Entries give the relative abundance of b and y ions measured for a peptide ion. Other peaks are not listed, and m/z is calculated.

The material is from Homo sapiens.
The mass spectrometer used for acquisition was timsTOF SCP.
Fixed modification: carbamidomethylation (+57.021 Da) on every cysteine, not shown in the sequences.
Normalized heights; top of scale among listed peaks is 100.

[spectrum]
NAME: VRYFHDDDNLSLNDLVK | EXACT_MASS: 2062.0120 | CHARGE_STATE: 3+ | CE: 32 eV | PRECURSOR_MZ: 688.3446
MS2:
467.214	86 (b7²⁺)
524.728	100 (b8²⁺)
588.335	94 (y5)
701.419	19 (y6)
788.451	55 (y7)
818.394	26 (b6)

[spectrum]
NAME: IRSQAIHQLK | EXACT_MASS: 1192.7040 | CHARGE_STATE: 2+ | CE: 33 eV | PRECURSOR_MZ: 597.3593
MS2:
357.224	73 (b3)
525.314	55 (y4)
556.320	100 (b5)
638.398	58 (y5)
669.404	75 (b6)
806.463	70 (b7)
924.526	48 (y8)
934.522	41 (b8)

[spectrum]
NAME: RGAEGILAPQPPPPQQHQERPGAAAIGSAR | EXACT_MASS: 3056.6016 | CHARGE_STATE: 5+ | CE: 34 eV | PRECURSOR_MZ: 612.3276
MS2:
292.661	21 (b6²⁺)
333.188	14 (y3)
390.210	24 (y4)
471.231	43 (b5)
503.294	13 (y5)
513.794	19 (y11²⁺)
574.331	17 (y6)
578.315	14 (y12²⁺)
584.315	17 (b6)
594.330	4 (b12²⁺)
642.344	14 (y13²⁺)
645.368	20 (y7)
697.399	41 (b7)
710.874	22 (y14²⁺)
716.405	6 (y8)
768.436	100 (b8)
774.903	22 (y15²⁺)
838.932	20 (y16²⁺)
870.479	2 (y10)
887.459	24 (y17²⁺)
887.971	17 (b17²⁺)
935.985	49 (y18²⁺)
984.512	15 (y19²⁺)
993.548	4 (b10)
1026.580	15 (y11)
1033.038	27 (y20²⁺)

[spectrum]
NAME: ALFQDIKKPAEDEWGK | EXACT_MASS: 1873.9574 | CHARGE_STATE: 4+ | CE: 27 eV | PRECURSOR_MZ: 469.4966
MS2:
390.214	22 (y3)
466.211	41 (y8²⁺)
519.256	43 (y4)
575.282	4 (b5)
634.283	46 (y5)
708.362	100 (y12²⁺)
763.326	43 (y6)
772.391	40 (y13²⁺)
834.363	31 (y7)
845.925	10 (y14²⁺)
931.416	27 (y8)
1059.510	44 (y9)

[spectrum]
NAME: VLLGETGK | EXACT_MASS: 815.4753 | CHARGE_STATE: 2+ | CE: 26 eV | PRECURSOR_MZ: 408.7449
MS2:
305.182	36 (y3)
326.244	16 (b3)
434.225	10 (y4)
491.246	71 (y5)
512.308	13 (b5)
604.330	100 (y6)
613.356	12 (b6)
717.414	20 (y7)

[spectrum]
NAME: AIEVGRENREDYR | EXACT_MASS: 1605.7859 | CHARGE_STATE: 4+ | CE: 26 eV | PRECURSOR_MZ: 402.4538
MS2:
338.182	100 (y2)
369.680	16 (y5²⁺)
426.702	39 (y6²⁺)
453.209	24 (y3)
491.223	18 (y7²⁺)
513.278	31 (b9²⁺)
569.273	19 (y8²⁺)
582.252	11 (y4)
597.784	27 (y9²⁺)
647.318	18 (y10²⁺)
768.382	10 (y12²⁺)

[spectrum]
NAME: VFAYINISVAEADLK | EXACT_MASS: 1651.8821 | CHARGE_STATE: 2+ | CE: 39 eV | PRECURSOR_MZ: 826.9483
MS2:
318.181	44 (b3)
481.245	73 (b4)
646.341	100 (y6)
821.456	65 (b7)
832.441	51 (y8)
945.525	67 (y9)
1059.568	76 (y10)

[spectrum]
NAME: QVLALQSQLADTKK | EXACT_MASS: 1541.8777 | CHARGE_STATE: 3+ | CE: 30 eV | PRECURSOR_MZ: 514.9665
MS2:
275.208	42 (y2)
338.205	42 (y6²⁺)
376.255	33 (y3)
412.255	45 (b4)
491.282	53 (y4)
525.340	36 (b5)
562.320	100 (y5)
566.322	63 (y10²⁺)
601.841	92 (y11²⁺)
658.383	62 (y12²⁺)
675.404	47 (y6)
803.462	17 (y7)
890.494	24 (y8)
1018.553	16 (y9)